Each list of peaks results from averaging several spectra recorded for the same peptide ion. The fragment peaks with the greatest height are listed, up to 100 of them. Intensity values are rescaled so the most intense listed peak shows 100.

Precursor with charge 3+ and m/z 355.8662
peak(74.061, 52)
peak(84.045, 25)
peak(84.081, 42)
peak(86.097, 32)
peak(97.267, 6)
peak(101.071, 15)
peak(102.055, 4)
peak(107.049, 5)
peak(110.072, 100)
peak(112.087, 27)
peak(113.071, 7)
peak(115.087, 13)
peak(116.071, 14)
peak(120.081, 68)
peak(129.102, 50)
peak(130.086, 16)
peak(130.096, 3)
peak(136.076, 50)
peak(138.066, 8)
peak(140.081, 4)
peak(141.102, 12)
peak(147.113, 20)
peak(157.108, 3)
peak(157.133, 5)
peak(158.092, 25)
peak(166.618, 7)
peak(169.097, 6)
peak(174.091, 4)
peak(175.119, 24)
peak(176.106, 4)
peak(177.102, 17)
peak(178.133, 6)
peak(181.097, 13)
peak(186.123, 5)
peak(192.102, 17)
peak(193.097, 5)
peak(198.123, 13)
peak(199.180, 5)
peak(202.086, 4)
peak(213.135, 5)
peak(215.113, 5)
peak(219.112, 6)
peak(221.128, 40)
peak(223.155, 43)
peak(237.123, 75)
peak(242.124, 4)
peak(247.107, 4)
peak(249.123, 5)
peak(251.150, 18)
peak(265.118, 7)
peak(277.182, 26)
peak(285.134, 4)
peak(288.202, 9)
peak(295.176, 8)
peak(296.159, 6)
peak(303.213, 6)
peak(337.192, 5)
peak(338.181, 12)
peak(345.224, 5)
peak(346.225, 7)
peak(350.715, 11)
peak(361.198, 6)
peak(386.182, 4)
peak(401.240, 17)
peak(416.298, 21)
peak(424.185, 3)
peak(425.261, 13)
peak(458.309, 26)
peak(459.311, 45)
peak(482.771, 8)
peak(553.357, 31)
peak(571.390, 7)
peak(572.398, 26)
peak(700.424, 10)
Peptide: TYTFHLRK - 0.99
Modifications: none; Explained intensity: 62%; Cleavages seen: 7 of 7; Protein: Dipeptide-binding protein (dppA, P23847); Protein positions: 90-97; Species: Escherichia coli; Stretches of unproven order: none
What each peak is:
m/z 74.061: y1²⁺
m/z 84.081: immonium K-NH3
m/z 86.097: immonium L/I
m/z 110.072: immonium H
m/z 112.087: immonium R-NH3
m/z 120.081: immonium F
m/z 129.102: y1-H2O
m/z 130.086: y1-NH3
m/z 136.076: immonium Y
m/z 147.113: y1
m/z 221.128: int TF-CO
m/z 223.155: int HL-CO
m/z 237.123: a2
m/z 247.107: b2-H2O
m/z 249.123: int TF
m/z 251.150: int HL
m/z 265.118: b2
m/z 277.182: y4²⁺
m/z 285.134: int FH
m/z 303.213: y2
m/z 350.715: y5²⁺
m/z 386.182: int TFH
m/z 401.240: y6²⁺
m/z 416.298: y3
m/z 482.771: y7²⁺
m/z 553.357: y4
m/z 700.424: y5

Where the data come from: The analysed material came from Escherichia coli. The method of fragmentation was HCD.